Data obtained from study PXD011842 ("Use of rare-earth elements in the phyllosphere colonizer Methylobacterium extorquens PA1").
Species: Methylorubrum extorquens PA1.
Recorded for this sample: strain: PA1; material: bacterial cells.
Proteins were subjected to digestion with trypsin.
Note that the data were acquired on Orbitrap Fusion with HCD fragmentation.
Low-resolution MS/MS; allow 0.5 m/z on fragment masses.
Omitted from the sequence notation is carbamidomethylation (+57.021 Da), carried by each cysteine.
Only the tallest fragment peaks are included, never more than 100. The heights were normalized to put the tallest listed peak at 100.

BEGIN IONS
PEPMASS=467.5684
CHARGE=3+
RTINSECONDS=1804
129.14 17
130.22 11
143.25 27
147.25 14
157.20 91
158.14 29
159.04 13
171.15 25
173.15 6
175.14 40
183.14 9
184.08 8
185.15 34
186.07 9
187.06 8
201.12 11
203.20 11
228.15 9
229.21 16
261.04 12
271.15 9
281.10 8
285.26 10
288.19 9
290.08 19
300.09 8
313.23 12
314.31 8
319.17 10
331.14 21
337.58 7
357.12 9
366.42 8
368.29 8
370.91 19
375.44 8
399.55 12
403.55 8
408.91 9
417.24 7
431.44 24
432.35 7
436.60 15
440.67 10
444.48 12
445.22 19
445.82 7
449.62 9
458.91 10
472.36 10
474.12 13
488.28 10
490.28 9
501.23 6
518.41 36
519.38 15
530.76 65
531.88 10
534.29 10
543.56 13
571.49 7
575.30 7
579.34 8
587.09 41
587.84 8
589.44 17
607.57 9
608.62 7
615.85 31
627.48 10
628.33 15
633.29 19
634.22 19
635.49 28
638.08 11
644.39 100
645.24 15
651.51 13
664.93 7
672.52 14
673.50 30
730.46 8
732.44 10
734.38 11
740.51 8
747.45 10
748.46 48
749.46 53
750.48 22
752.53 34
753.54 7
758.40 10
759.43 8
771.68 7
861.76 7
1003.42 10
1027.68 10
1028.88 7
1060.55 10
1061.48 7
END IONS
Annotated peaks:
y1: 175.14
y2: 290.08
y4: 490.28
y5: 589.44
y6: 752.53
y7(2+): 445.22
y8(2+): 474.12
y9: 1003.42
y10: 1060.55
y10(2+): 530.76
y11(2+): 587.09
y12(2+): 615.85
y13(2+): 644.39
b2: 171.15
b3: 228.15
y1-18: 157.20
y6-18: 734.38
y6+i: 753.54
y10+i: 1061.48
Plausible peptides:
- LGGIGGGHYVAEDR 0.99
Chemical formula: C60H93N19O20
Calculated monoisotopic mass: 1399.6844 Da
Error: -0.8 ppm
Explained intensity: 34%
Bond coverage: 12 of 13
Precursor neutral mass: 1399.683 Da
Residues whose order the peaks leave open: A11-E12